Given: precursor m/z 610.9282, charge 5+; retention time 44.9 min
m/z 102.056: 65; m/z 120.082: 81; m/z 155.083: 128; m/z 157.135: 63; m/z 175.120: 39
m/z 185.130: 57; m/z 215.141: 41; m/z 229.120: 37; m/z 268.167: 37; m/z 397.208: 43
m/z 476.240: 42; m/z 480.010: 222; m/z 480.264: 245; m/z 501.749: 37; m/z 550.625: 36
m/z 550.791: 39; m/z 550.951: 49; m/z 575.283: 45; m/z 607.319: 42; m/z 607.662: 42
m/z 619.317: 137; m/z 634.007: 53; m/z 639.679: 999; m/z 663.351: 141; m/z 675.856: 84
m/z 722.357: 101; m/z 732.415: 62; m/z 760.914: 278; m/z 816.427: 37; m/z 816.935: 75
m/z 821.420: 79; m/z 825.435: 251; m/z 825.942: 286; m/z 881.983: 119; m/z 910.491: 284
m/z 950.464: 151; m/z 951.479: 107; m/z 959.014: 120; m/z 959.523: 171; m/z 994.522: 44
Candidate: LADFGAFVEIAPGIEGLIHVSEMSHVRR (0.99)
Modifications: none
Precursor mass error: +7.8 ppm
Bonds covered: 15 of 27
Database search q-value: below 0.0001
Protein match: 30S ribosomal protein S1 (C3Y92_12240, A0A4P6HRL5)
Residues: 302-329
Precursor neutral mass: 3049.605 Da
Interpreted peaks: 102.056 imm E; 120.082 imm F; 155.083 int PG; 157.135 a2; 175.120 y1; 185.130 b2; 229.120 int VE; 268.167 int PGI; 397.208 int PGIE; 550.625 y14^3+; 550.791 y9^2+; 575.283 b6; 607.319 y16^3+; 619.317 y10^2+; 639.679 y17^3+; 663.351 y18^3+; 675.856 y11^2+; 722.357 b7; 760.914 y13^2+; 816.427 y14-H2O^2+; 821.420 b8; 825.435 y14^2+; 825.942 y14^2+ isotope; 881.983 y15^2+; 910.491 y16^2+; 950.464 b9; 959.014 y17^2+; 959.523 y17^2+ isotope; 994.522 y18^2+

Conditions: Sample conditions: material: cells; genotype: wild type; treatment: electron donor: ethanol; dose: 20 mM; medium: sulfate basal medium with cobalt and vitamin B12; time: mid-exponential phase. Cleaved with trypsin. Instrument: Orbitrap Exploris 480, HCD.